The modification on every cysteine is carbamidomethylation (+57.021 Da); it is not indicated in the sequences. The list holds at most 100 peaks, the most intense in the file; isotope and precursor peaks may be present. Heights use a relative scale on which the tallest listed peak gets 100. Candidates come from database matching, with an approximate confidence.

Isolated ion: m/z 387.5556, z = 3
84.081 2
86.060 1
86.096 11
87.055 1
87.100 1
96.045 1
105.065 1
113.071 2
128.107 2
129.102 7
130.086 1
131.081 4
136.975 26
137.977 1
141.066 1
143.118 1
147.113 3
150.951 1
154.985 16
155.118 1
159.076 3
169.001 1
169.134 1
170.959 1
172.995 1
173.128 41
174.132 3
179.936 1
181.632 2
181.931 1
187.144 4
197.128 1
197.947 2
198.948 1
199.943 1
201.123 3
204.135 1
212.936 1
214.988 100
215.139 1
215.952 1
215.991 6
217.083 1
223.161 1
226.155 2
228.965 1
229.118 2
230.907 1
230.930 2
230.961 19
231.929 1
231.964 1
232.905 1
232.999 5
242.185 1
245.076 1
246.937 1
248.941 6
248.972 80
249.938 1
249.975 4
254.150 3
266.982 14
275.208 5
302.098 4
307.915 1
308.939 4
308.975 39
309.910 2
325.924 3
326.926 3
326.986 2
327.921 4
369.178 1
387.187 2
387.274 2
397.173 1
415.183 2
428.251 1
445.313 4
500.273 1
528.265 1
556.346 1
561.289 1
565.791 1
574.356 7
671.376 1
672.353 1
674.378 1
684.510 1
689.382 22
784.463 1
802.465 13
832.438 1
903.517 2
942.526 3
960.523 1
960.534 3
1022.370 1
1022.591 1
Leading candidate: SIGTIDEGLKK
Chance of being right: 99%
Could also be: nothing close
Mods: none
Elemental formula: C50H89N13O18
Precursor mass error: +0.1 ppm
Source protein: Flagellin (TDE_1477, Q73MN1)
Location: 199-209
Precursor neutral mass: 1159.645 Da
Order not fixed by the main ion series: S1-I2, G8-L9
Labelled peaks: y1 = 147.113, y2 = 275.208, y4 = 445.313, y4(2+) = 223.161, y5 = 574.356, y6 = 689.382, y7 = 802.465, y8 = 903.517, y9 = 960.534, b2 = 201.123, y1-18 = 129.102, y1-17 = 130.086, y5-18 = 556.346, y6-18 = 671.376, y6-17 = 672.353, y7-18 = 784.463, y9-18 = 942.526, a2 = 173.128, int DEG = 302.098, int GTID = 387.187, int IDEG = 415.183, int EGLK = 428.251, imm. K-17 = 84.081, imm. L/I = 86.096, imm. L/I M+1 = 87.100, a2 M+1 = 174.132

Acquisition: Enzyme: trypsin. The spectra were recorded on LTQ Orbitrap. These are deconvoluted peaks, so an ion of higher charge, the precursor included, can appear at its 1+ m/z.